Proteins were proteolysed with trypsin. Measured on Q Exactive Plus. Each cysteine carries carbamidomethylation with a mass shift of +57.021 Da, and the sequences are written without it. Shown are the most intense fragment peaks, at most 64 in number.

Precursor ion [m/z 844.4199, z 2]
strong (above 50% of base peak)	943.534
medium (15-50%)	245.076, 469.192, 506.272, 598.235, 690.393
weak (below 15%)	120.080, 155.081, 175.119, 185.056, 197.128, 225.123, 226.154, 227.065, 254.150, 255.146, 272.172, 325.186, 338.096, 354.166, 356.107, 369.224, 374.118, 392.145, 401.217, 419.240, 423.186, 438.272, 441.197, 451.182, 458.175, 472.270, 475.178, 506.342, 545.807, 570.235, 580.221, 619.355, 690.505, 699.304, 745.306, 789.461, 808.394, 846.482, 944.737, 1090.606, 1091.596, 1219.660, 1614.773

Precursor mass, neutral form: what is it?
Neutral mass: 1686.825 Da; formula: (m/z − 1.00728) × 2.

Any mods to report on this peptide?
Yes, list cyclisation to pyroglutamate on the N-terminus.

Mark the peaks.
175.119 -> y1 +R | 272.172 -> y2 +P | 419.240 -> y3 +F | 506.272 -> y4 +S | 619.355 -> y5 +I | 690.393 -> y6 +A | 789.461 -> y7 +V | 846.482 -> y8 +G | 943.534 -> y9 +P | 472.270 -> y9++ | 1090.606 -> y10 +F | 545.807 -> y10++ | 225.123 -> b2 +(-17.03)-QL | 354.166 -> b3 +E | 469.192 -> b4 +D | 598.235 -> b5 +E | 745.306 -> b6 +F | 255.146 -> y2-NH3 | 451.182 -> b4-H2O | 580.221 -> b5-H2O | 197.128 -> a2 | 441.197 -> a4 | 155.081 -> int. PG | 227.065 -> int. ED-H2O | 245.076 -> int. ED | 254.150 -> int. PGV | 325.186 -> int. PGVA | 356.107 -> int. EDE-H2O | 374.118 -> int. EDE | 392.145 -> int. DEF | 401.217 -> int. FPGV | 438.272 -> int. PGVAI | 120.080 -> Imm-F

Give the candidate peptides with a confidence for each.
(-17.03)-QLEDEFPGVAISFPR, 0.99

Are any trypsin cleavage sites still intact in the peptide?
Count: 0.

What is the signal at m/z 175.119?
The annotation at m/z 175.119 is y1, which stands for the last residue (R), charge 1+.